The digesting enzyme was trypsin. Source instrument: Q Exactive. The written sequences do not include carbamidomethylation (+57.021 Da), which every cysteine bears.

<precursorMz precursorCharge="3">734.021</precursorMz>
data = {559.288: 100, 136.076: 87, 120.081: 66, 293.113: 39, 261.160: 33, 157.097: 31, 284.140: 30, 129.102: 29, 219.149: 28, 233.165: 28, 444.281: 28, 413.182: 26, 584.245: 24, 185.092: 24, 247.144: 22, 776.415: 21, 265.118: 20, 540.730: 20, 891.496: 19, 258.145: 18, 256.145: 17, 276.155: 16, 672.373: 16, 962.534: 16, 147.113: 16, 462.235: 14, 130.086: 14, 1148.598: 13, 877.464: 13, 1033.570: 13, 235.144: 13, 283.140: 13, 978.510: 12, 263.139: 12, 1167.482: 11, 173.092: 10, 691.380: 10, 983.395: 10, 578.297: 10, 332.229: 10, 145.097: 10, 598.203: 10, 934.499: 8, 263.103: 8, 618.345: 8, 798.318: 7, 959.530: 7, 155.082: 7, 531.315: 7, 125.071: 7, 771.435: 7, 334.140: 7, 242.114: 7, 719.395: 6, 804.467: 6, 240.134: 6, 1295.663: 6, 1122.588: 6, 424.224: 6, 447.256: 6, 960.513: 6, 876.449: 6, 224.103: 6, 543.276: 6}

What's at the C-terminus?
K = lysine.

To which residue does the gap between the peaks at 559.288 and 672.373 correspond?
Subtraction gives 113.085, which matches the residue mass of leucine or isoleucine (L/I) (113.084).

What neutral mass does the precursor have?
2199.041 Da, where the mass equals 3 times (m/z − 1.00728).

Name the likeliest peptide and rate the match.
SPGQSLHCNADVYVIPWEK (99%)

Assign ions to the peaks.
129.10 y1-H2O | 130.09 y1-NH3 | 136.08 immonium Y | 147.11 y1 | 157.10 a2 | 185.09 b2 | 224.10 b3-H2O | 242.11 b3 | 258.15 y2-H2O | 276.16 y2 | 283.14 internal PGQ | 413.18 internal PWE | 462.24 y3 | 559.29 y4 | 584.25 b11++ | 672.37 y5 | 771.44 y6 | 934.50 y7 | 1033.57 y8 | 1148.60 y9 | 1167.48 b11
Another precursor seems to contribute: VFLGDKEIGYVTTGTSSPSLK, 3+, precursor 733.72. Ions: 247.14 b2 | 444.28 y4 | 531.32 y5 | 618.35 y6 | 719.40 y7 | 776.42 y8 | 877.46 y9 | 978.51 y10 | 1122.59 b10